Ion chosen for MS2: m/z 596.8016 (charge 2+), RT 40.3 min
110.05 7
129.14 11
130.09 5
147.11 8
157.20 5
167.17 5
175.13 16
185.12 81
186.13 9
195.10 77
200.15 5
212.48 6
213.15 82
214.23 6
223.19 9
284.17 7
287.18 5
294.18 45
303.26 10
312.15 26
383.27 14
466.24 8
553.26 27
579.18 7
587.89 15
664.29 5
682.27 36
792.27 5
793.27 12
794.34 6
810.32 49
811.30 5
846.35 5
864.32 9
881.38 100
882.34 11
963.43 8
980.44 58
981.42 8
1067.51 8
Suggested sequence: (+26)-VSVAQESYGAR
Confidence: good
Other contenders: n/a
Modifications: an acetaldehyde adduct on the N-terminus | Calculated monoisotopic mass: 1191.5884 Da | Backbone bonds with an ion: 9 of 10 | Residues whose order the peaks leave open: G9-A10
Peak assignments:
mz,ion
881.38,y8
213.15,b2
185.12,a2
195.10,b2-18
980.44,y9
810.32,y7
294.18,b3-18
682.27,y6
553.26,y5
312.15,b3
175.13,y1
587.89,parent-18^2+
383.27,b4
793.27,y7-17
882.34,y8 isotope
303.26,y3
864.32,y8-17
963.43,y9-17
981.42,y9 isotope
466.24,y4
1067.51,y10
284.17,a3
794.34,y7-17 isotope
157.20,y1-18
664.29,y6-18
792.27,y7-18
811.30,y7 isotope

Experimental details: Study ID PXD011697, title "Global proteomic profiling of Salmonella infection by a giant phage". Material from Salmonella phage SPN3US was analysed. Conditions of this sample: material: cells; medium: M9CA medium with glucose. Enzyme: trypsin. The mass spectrometer used for acquisition was Orbitrap Fusion Lumos. Fragment tolerance: 0.5 m/z.